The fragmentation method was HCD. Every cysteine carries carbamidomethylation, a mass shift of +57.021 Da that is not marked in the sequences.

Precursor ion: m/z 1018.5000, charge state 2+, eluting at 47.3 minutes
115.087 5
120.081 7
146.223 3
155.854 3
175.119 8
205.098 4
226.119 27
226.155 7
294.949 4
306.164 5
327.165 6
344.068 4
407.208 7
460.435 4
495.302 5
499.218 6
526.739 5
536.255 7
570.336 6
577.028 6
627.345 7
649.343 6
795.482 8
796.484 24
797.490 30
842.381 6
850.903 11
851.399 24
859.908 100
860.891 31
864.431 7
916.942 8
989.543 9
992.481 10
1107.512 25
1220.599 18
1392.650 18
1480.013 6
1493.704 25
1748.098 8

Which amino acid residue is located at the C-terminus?
That is arginine (R).

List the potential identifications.
FGLPQTGDLDQNTIETMR (99%)

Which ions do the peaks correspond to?
175.119 = y1, 306.164 = y2, 407.208 = y3, 536.255 = y4, 649.343 = y5, 864.431 = y7, 992.481 = y8, 1107.512 = y9, 1220.599 = y10, 1392.650 = y12, 1493.704 = y13, 859.908 = y15++, 205.098 = b2, 850.903 = y15-H2O++, 851.399 = y15-NH3++, 226.119 = PQ internal, 499.218 = PQTGD internal, 120.081 = imm F

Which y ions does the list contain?
y1, y2, y3, y4, y5, y7, y8, y9, y10, y12, y13 and y15.

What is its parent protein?
72 kDa type IV collagenase (MMP2, P08253), residues 81 to 98.

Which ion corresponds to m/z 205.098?
Identity of m/z 205.098: b2 - the first 2 residues (FG), charge 1+.